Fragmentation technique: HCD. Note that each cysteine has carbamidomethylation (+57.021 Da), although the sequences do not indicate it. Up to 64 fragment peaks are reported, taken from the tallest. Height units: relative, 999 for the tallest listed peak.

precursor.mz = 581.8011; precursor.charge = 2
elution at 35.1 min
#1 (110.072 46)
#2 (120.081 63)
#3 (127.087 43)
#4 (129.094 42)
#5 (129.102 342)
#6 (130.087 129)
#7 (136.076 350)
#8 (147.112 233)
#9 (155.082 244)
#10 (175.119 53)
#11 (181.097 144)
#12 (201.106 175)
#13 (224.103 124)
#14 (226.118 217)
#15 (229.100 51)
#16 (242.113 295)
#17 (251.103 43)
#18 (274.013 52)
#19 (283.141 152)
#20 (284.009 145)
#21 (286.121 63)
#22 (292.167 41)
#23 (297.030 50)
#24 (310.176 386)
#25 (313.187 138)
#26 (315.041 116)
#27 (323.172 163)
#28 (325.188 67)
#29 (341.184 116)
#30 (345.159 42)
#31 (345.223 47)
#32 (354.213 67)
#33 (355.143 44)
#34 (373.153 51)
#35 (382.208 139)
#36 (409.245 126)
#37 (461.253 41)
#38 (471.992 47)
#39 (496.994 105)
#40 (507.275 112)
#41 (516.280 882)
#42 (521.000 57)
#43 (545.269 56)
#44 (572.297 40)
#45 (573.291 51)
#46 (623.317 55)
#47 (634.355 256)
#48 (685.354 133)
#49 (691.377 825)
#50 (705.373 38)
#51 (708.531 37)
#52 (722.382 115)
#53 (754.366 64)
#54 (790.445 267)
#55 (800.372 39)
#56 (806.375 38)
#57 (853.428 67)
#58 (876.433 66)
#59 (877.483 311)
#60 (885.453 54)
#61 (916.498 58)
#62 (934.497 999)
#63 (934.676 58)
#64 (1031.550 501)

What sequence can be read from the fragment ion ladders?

The precursor m/z of 581.8011 at charge 2+ translates to a neutral mass of 1161.588 Da.

Series: y; read from: C-terminus; start: water plus a proton (19.018):
y1 147.112: +128.094 = K
y2 310.176: +163.064 = Y
y3 409.245: +99.069 = V
y5 634.355: +225.110 = a gap consistent with P + Q
y6 691.377: +57.022 = G
y7 790.445: +99.068 = V
y8 877.483: +87.038 = S
y9 934.497: +57.014 = G
y10 1031.550: +97.053 = P
Beyond the last y ion, up to the whole peptide (MH+): 131.04 = M

Beginning at a proton (1.007), read the b ions from the N-terminus:
b2 229.100: +228.093 = a gap consistent with D + L/I, or E + V, or M + P, or N + N
b3 286.121: +57.021 = G
b4 373.153: +87.032 = S
b 853.428: +480.275 = a stretch of undetermined residues
Delta mass, final b ion to full peptide (MH+ minus water): 291.16 = a gap consistent with K + Y

That gives MPGSVG[225.110 Da]VYK; these steps do not settle the rest.

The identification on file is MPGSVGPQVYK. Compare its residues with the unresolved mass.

225.110 Da is PQ, whose residues add up to 225.111.
Its calculated mass is 1161.585 Da, and the precursor gives 1161.588.

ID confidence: 99%
Fragment assignments: 147.112 = y1 +K | 310.176 = y2 +Y | 409.245 = y3 +V | 634.355 = y5 +PQ | 691.377 = y6 +G | 790.445 = y7 +V | 877.483 = y8 +S | 934.497 = y9 +G | 1031.550 = y10 +P | 516.280 = y10^2 | 229.100 = b2 +MP | 286.121 = b3 +G | 373.153 = b4 +S | 853.428 = b9 | 129.102 = y1-H2O | 130.087 = y1-NH3 | 292.167 = y2-H2O | 507.275 = y10-H2O^2 | 355.143 = b4-H2O | 201.106 = a2 | 345.159 = a4 | 573.291 = parent-NH3^2 | 127.087 = int(PG-CO) | 155.082 = int(PG) | 224.103 = int(PGS-H2O) | 226.118 = int(PQ) | 242.113 = int(PGS) | 283.141 = int(GPQ) | 325.188 = int(PQV) | 341.184 = int(PGSV) | 382.208 = int(VGPQ) | 136.076 = immonium Y